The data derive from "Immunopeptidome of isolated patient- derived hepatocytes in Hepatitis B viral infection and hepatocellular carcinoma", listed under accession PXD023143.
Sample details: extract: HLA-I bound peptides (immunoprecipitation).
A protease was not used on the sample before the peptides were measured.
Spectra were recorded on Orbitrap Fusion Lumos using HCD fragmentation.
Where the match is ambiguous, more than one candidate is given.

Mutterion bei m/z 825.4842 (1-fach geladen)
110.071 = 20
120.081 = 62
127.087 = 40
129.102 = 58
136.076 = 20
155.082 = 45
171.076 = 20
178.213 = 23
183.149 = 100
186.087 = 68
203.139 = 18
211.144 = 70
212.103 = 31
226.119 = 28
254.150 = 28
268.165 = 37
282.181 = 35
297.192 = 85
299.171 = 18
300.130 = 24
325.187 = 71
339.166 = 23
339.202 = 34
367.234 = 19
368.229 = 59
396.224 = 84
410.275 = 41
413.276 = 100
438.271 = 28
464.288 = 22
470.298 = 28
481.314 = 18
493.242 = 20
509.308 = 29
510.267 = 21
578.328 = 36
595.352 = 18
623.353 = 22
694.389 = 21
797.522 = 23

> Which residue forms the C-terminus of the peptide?
L/I, leucine or isoleucine.

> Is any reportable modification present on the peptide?
None.

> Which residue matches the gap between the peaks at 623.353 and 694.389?
Observed difference: 71.036. Matching residue: alanine (A). Residue mass: 71.037.

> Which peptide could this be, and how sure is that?
GQIGGPIAL - 99%

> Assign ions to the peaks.
186.087 (b2), 203.139 (y2), 212.103 (internal GGP), 268.165 (internal GPI), 282.181 (internal PIA), 299.171 (b3), 325.187 (internal IGGP), 339.166 (b4-NH3), 339.202 (internal GPIA), 413.276 (y4), 470.298 (y5), 493.242 (b6-NH3), 510.267 (b6), 595.352 (a7), 623.353 (b7), 694.389 (b8)

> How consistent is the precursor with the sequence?
theoretical_mz=825.4829; error=+1.6 ppm.

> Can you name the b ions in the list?
b2, b3, b6, b7 and b8.

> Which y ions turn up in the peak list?
y2, y4 and y5.

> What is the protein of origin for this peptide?
Ubinuclein-1 (UBN1, Q9NPG3), residues 615 to 623.